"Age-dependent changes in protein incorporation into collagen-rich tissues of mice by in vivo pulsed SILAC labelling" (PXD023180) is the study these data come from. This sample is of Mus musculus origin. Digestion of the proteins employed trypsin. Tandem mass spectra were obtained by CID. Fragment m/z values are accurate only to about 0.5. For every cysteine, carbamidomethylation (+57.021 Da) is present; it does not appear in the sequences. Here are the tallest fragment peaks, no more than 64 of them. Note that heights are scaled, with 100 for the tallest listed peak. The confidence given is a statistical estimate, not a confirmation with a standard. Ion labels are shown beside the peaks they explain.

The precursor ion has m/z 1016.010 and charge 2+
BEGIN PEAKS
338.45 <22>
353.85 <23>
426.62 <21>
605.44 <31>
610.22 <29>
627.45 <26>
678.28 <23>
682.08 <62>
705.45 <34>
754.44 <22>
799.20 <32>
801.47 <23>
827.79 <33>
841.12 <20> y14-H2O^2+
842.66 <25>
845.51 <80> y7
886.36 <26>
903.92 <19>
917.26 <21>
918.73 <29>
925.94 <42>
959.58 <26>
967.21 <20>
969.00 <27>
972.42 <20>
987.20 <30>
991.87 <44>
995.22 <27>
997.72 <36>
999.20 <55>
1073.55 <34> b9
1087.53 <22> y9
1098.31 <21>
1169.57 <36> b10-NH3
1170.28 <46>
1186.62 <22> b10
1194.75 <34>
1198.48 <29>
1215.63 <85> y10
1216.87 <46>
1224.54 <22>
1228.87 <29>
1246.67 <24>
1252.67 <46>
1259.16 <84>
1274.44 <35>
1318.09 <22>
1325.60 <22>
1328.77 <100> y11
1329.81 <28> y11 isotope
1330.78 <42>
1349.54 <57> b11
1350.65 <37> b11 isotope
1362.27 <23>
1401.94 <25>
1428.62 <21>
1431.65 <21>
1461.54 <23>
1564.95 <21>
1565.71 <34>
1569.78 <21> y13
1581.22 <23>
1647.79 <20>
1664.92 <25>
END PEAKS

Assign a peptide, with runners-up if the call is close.
  NM[Oxidation]AEQIIQEIYSQVQSK[Label:13C(6)], confident

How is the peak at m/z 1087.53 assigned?
The ion observed at m/z 1087.53 is y9. It represents the last 9 residues (EIYSQVQSK), charge 1+.

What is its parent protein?
Transketolase (Tkt, P40142), residues 265 to 281.

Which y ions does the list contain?
y7, y9, y10, y11 and y13.